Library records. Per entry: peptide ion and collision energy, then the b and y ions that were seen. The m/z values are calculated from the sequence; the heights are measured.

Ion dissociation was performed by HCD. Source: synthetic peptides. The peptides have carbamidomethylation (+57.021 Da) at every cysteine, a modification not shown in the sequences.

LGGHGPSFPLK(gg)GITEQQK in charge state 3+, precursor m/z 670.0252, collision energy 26
147.113   6 y1
171.113   1 b2
275.171   2 y2
365.193   6 b4
403.230   4 y3
422.215   6 b5
425.714   14 b9^2
482.256   3 b10^2
523.285   26 y8^2
532.273   6 y4
603.325   33 b11^2
606.299   7 b7
628.354   59 y10^2
631.836   10 b12^2
633.320   29 y5
688.378   9 b13^2
701.888   5 y11^2
738.902   3 b14^2
746.404   17 y6
753.368   52 b8
793.930   8 y13^2
803.426   100 y7
822.441   12 y14^2
850.421   4 b9
867.452   4 b16^2
931.481   4 b17^2
947.992   4 y17^2
963.505   29 b10
1045.564   22 y8
1158.648   5 y9
1255.700   3 y10

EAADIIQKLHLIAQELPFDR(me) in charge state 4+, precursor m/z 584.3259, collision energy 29
189.135   6 y1
201.087   1 b2
274.645   30 y4^2
304.162   2 y2
331.187   2 y5^2
387.151   3 b4
451.230   10 y3
500.235   5 b5
548.283   100 y4
551.798   1 y9^2
560.311   2 b10^2
608.340   2 y10^2
613.319   3 b6
616.854   3 b11^2
661.367   3 y5
673.396   4 b12^2
708.914   9 b13^2
772.943   10 b14^2
790.409   2 y6
837.465   25 b15^2
894.007   2 b16^2

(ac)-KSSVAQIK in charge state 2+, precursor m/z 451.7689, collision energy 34
147.113   28 y1
171.113   71 b1
230.150   3 y4^2
258.145   19 b2
260.197   22 y2
345.177   26 b3
388.255   11 y3
459.293   35 y4
515.282   3 b5
558.361   22 y5
643.341   3 b6
645.393   33 y6
732.425   100 y7
756.425   4 b7

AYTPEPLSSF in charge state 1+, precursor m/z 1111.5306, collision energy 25
235.108   2 b2
336.155   4 b3
340.150   3 y3
550.287   100 y5
562.251   5 b5
659.304   1 b6
679.330   2 y6
772.388   11 b7
776.383   84 y7
859.420   14 b8
877.430   21 y8
946.452   6 b9

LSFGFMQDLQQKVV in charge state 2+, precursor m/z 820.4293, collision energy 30
201.123   76 b2
217.155   45 y2
345.250   100 y3
348.192   10 b3
405.213   32 b4
473.308   48 y4
552.282   17 b5
601.367   37 y5
683.322   12 b6
714.451   38 y6
811.381   21 b7
829.478   27 y7
926.408   31 b8
957.536   52 y8
1039.492   15 b9
1088.577   71 y9
1235.645   29 y10
1292.667   64 y11
1295.609   24 b11
1439.735   19 y12

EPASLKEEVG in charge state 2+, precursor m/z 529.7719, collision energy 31
175.108   100 y2
227.103   9 b2
304.150   9 y3
378.200   9 b7^2
465.251   43 y9^2
561.288   78 y5
626.351   9 b6
674.372   43 y6
755.393   22 b7
761.404   52 y7
832.441   52 y8
884.436   13 b8

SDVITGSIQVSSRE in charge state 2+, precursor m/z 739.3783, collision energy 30
148.060   2 y1
203.066   12 b2
302.135   86 b3
304.162   3 y2
391.194   7 y3
415.219   13 b4
478.226   27 y4
516.266   11 b5
532.273   3 y10^2
573.288   2 b6
577.294   17 y5
588.815   4 y11^2
660.320   4 b7
705.353   33 y6
773.404   1 b8
818.437   15 y7
901.463   1 b9
905.469   19 y8
962.490   65 y9
1063.538   100 y10
1176.622   23 y11

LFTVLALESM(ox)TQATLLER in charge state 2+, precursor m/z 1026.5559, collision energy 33
175.119   100 y1
261.160   56 b2
304.162   42 y2
362.207   84 b3
417.246   70 y3
461.276   37 b4
530.330   48 y4
631.377   39 y5
645.397   27 b6
702.414   51 y6
830.473   40 y7
931.521   75 y8
1078.556   43 y9
1165.588   97 y10
1294.631   87 y11
1407.715   77 y12
1478.752   63 y13
1591.836   14 y14

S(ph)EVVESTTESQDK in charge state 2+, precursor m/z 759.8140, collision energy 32
147.113   2 y1
262.140   7 y2
297.048   19 b2
390.198   5 y3
396.117   59 b3
477.230   28 y4
495.185   5 b4
606.273   11 y5
707.321   19 y6
808.368   21 y7
895.400   70 y8
1024.443   91 y9
1123.511   100 y10
1222.580   9 y11